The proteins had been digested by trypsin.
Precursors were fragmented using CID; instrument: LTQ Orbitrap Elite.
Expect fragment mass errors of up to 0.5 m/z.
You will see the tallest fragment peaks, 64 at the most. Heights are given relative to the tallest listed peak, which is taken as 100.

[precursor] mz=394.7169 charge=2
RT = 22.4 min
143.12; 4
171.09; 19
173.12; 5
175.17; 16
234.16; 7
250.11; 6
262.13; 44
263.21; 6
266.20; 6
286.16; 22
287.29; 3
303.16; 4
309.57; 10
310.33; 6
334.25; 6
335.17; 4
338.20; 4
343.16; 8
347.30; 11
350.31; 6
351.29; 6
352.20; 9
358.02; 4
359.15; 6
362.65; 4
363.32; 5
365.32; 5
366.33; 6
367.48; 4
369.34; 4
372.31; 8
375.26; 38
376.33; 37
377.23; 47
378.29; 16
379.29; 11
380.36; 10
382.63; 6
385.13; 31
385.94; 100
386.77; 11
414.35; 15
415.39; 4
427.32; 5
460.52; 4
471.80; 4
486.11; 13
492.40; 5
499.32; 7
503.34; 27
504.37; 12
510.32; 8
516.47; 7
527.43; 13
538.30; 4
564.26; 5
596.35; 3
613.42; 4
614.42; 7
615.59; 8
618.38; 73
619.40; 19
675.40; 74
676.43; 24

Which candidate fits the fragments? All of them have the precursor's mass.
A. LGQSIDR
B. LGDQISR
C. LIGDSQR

Option B.

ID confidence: confident
What each peak is:
175.17	y1
262.13	y2
375.26	y3
503.34	y4
618.38	y5
675.40	y6
171.09	b2
286.16	b3
414.35	b4
527.43	b5
614.42	b6
510.32	b5-NH3
596.35	b6-H2O
143.12	a2
499.32	a5
385.94	prec-H2O^2+
415.39	b4 M+1
504.37	y4 M+1
619.40	y5 M+1
676.43	y6 M+1